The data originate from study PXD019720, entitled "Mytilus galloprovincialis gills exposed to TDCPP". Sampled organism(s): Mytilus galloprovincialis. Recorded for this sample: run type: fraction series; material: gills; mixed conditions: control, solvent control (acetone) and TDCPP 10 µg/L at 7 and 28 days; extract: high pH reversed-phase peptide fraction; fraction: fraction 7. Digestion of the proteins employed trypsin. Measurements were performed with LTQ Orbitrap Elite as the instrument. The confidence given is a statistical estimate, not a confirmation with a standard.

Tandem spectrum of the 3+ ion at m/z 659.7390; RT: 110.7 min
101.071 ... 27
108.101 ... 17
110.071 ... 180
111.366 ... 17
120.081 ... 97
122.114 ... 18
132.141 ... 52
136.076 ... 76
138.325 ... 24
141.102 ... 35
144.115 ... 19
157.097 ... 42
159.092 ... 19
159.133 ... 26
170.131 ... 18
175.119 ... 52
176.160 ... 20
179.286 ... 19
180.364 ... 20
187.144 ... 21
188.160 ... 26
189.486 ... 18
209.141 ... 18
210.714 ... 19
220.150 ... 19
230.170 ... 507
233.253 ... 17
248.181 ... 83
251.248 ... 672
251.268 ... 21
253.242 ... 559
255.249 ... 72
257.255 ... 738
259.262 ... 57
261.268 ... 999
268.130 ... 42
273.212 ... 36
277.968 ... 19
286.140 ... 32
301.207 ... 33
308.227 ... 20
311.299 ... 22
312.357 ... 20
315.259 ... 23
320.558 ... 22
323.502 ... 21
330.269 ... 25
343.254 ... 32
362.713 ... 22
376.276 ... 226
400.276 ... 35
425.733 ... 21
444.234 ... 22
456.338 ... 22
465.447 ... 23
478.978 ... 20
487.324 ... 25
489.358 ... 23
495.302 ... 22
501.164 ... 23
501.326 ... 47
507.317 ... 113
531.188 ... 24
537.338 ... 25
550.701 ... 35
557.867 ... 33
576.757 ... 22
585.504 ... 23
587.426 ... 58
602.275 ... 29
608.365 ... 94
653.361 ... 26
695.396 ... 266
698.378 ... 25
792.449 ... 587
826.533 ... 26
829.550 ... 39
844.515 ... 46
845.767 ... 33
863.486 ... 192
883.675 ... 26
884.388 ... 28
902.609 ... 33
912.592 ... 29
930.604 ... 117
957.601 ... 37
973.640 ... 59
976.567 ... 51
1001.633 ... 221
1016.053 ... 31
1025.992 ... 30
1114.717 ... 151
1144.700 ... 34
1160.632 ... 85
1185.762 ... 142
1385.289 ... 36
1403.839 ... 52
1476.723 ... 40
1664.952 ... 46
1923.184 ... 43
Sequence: [TMT6plex]-K[TMT6plex]EITALAPSTMK[TMT6plex]
Chance of being right: 99%
Modifications: a TMT 6/10/11-plex tag on the N-terminus, a TMT 6/10/11-plex tag on K1 and a TMT 6/10/11-plex tag on K12; Formula: C80[13C]12H160N17[15N]3O24S; Calculated monoisotopic mass: 1976.1949 Da; Explained intensity: 36%; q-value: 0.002; Specificity: one end was not made by the enzyme
Annotation:
376.276 y_1
507.317 y_2
608.365 y_3
695.396 y_4
792.449 y_5
863.486 y_6
976.567 y_7
587.426 b_1
829.550 b_3
930.604 b_4
1001.633 b_5
501.326 b_5 2+
1114.717 b_6
557.867 b_6 2+
1185.762 b_7
912.592 b_4-H2O
902.609 a_4
973.640 a_5
268.130 int PST-H2O
286.140 int PST
230.170 intact tag